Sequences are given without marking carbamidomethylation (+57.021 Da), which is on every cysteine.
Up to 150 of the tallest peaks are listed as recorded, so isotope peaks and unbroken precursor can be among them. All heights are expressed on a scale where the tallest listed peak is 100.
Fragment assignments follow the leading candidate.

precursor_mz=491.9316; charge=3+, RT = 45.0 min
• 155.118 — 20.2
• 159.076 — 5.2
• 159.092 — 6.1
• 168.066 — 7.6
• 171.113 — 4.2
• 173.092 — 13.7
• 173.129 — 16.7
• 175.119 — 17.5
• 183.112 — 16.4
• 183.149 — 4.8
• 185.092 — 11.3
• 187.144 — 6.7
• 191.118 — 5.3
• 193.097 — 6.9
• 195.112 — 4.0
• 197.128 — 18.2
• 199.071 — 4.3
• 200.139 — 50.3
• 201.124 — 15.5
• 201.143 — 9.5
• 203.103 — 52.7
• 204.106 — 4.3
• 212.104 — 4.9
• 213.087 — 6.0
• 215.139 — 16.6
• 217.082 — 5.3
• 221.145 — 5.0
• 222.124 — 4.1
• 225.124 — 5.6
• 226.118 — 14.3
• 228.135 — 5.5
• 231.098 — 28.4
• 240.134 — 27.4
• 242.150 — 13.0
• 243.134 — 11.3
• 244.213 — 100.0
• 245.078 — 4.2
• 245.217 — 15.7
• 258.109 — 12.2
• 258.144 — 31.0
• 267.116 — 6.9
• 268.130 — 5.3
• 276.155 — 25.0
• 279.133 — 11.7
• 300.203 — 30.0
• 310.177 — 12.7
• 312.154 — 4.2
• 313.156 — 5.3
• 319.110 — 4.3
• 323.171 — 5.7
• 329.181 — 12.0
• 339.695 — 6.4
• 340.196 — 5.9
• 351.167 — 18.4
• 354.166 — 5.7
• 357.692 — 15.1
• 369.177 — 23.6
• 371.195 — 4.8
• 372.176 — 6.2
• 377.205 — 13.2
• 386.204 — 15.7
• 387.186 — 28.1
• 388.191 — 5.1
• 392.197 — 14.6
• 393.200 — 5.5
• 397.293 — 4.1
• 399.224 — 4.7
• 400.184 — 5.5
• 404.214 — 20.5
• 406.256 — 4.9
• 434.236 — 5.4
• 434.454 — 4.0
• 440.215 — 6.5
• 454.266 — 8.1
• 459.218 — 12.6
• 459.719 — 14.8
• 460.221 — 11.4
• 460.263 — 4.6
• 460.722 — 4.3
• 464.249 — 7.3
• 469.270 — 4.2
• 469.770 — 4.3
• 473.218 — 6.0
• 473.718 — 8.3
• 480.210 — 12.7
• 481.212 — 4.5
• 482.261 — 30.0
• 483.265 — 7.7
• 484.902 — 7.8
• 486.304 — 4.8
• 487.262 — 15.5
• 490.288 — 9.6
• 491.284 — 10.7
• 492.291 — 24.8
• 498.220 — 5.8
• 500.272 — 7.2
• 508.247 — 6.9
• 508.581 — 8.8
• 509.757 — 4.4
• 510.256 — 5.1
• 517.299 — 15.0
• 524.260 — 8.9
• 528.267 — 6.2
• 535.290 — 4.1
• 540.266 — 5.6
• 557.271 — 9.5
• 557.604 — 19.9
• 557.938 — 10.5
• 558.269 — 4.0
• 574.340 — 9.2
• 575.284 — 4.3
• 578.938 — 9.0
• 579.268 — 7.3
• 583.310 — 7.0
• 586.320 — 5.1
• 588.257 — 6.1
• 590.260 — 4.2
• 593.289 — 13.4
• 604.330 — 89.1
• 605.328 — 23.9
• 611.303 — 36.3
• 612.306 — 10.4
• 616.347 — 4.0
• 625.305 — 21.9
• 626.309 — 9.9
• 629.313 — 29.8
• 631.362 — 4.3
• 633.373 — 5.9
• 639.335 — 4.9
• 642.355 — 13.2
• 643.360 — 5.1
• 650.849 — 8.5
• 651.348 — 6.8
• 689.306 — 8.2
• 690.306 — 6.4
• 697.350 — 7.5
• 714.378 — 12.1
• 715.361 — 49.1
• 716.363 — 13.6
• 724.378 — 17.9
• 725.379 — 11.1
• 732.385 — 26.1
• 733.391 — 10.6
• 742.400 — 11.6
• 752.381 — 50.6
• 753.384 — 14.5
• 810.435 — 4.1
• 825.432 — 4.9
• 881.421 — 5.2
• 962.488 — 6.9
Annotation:
- 604.330: y5
- 715.361: y6-NH3
- 611.303: b5-H2O
- 258.144: b2
- 482.261: b4-H2O
- 629.313: b5
- 387.186: b3
- 240.134: b2-H2O
- 732.385: y6
- 276.155: y2
- 605.328: y5 M+1
- 369.177: b3-H2O
- 404.214: y3
- 724.378: b6-H2O
- 386.204: y3-H2O
- 357.692: y6-H2O²⁺
- 517.299: y4
- 716.363: y6-NH3 M+1
- 714.378: y6-H2O
- 329.181: internal IQS
- 742.400: b6
- 185.092: b3-H2O²⁺
- 725.379: b6-H2O M+1
- 733.391: y6 M+1
- 612.306: b5-H2O M+1
- 483.265: b4-H2O M+1
- 500.272: b4
- 372.176: internal ELE
- 354.166: internal ELE-H2O
- 388.191: b3 M+1
- 586.320: y5-H2O
- 371.195: internal EIQ
- 535.290: y9-H2O²⁺
Proposed peptide: EKELEIQSLQEK
P(correct): 99%
PTMs: none
Elemental formula: C63H108N16O24
Precursor error: +0.5 ppm
Intensity explained: 34%
Bonds covered: 9 of 11
Source protein: Myosin heavy chain (EHI_110180, C4LU72)
Protein positions: 1220-1231
Species: Entamoeba histolytica
Probable second peptide in the scan: TEFDITEK/2 at m/z 491.74, with b2 231.098, y3 377.205, y4 490.288, y6 752.381, y7 881.421

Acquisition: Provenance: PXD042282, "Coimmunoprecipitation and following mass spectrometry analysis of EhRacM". Organism(s): Entamoeba histolytica HM-1:IMSS. Conditions of this sample: strain: HM-1:IMSS; material: trophozoites; genotype: empty vector (pEhEx-HA mock); treatment: DSP crosslinking; medium: BIS medium; extract: anti-HA co-immunoprecipitation eluate. Enzyme used for proteolysis: trypsin. The instrument used was Orbitrap Fusion Lumos.